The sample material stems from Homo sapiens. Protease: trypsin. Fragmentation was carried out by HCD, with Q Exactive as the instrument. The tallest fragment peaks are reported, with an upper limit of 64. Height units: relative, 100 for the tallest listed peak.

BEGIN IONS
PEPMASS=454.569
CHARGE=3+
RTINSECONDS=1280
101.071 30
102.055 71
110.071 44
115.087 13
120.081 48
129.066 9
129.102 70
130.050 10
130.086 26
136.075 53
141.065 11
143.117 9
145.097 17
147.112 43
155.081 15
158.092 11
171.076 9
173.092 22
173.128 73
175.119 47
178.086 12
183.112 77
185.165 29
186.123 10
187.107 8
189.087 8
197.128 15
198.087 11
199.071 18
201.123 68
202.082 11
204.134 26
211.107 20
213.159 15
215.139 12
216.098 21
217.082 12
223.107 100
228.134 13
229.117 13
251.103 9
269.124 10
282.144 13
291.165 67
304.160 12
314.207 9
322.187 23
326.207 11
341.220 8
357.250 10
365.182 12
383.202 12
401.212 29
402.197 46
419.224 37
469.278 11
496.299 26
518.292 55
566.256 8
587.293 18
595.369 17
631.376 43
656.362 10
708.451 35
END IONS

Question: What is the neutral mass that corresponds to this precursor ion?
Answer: M = (m/z − 1.00728) × 3 = 1360.685 Da.

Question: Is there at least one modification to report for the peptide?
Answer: Modifications to report: none.

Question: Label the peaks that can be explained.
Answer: 147.112 (y1 +K), 204.134 (y2 +G), 291.165 (y3 +S), 419.224 (y4 +Q), 518.292 (y5 +V), 631.376 (y6 +L), 229.117 (b2 +EV), 129.102 (y1-H2O), 130.086 (y1-NH3), 186.123 (y2-H2O), 187.107 (y2-NH3), 401.212 (y4-H2O), 402.197 (y4-NH3), 211.107 (b2-H2O), 282.144 (b3-H2O), 102.055 (a1), 201.123 (a2), 341.220 (internal-LVQ), 101.071 (immonium Q)

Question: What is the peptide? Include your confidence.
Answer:
1. EVATNSELVQSGK | 99%

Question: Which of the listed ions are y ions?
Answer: y1, y2, y3, y4, y5 and y6.

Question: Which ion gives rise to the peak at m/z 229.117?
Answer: For m/z 229.117, the assignment is b2: the first 2 residues (EV), charge 1+.